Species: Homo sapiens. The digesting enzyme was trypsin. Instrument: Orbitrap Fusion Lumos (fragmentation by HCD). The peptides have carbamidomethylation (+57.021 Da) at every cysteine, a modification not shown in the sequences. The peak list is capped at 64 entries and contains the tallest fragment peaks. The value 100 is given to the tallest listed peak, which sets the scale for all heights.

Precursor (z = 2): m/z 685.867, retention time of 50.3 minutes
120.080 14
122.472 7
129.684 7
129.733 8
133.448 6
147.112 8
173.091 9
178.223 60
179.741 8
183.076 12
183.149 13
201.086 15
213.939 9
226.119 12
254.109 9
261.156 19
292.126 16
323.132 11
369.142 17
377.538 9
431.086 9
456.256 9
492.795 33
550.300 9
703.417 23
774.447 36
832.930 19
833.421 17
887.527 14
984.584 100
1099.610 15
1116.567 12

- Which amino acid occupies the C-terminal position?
  Lysine, symbol K.

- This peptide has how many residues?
  12 residues.

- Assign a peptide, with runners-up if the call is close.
  EAADPLASK[GG]LNK - highly likely; or EAADPLASKLNK[GG] - less likely

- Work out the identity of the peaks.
  147.112 is y1+, 173.091 is a2+, 183.076 is b2-H2O+, 201.086 is b2+, 254.109 is b3-H2O+, 261.156 is y2+, 369.142 is b4-H2O+, 492.795 is y8++, 703.417 is y5+, 774.447 is y6+, 887.527 is y7+, 984.584 is y8+, 1099.610 is y9+

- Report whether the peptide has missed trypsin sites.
  Count: 0.

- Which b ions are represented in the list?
  b2.

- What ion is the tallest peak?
  The ion at m/z 984.584 is y8+, corresponding to the last 8 residues (PLASKLNK), charge 1+.